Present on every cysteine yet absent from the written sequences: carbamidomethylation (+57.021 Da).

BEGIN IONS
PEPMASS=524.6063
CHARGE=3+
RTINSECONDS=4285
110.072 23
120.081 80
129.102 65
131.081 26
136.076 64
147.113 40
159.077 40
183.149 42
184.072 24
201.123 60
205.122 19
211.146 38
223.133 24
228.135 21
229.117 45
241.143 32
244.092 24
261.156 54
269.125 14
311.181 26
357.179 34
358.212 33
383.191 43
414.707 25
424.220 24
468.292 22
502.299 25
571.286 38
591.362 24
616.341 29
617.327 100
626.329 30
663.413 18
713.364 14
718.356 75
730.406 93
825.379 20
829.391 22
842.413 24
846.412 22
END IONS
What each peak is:
147.11: y1
261.16: y2
131.08: y2++
502.30: y4
617.33: y5
730.41: y6
211.15: b2
358.21: b3
626.33: b6
713.36: b7
842.41: b8
129.10: y1-H2O
825.38: b8-NH3
183.15: a2
201.12: int. ID-CO
228.14: int. IN
229.12: int. ID
244.09: int. DQ
269.13: int. PGN
357.18: int. IDQ
120.08: imm(F)
Rank 1: PLFPGNSEIDQINK
Reliability: 0.99
Also possible: none in contention
Elemental formula: C70H110N18O23; Theoretical neutral mass: 1570.7991 Da; Mass error: -1.3 ppm; Share of listed intensity explained: 60%; Backbone bonds with an ion: 9 of 13; From protein: Cyclin-dependent kinase 11A (CDK11A, Q9UQ88); Residues: 624-637; Organism: Homo sapiens; Observed mass: 1570.797 Da

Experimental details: The sample was sourced from Homo sapiens. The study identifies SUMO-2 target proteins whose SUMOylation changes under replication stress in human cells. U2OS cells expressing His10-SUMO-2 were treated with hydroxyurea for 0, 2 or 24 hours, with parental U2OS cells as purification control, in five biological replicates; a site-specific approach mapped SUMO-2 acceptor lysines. Digestion: trypsin. MS2 fragmentation method: HCD.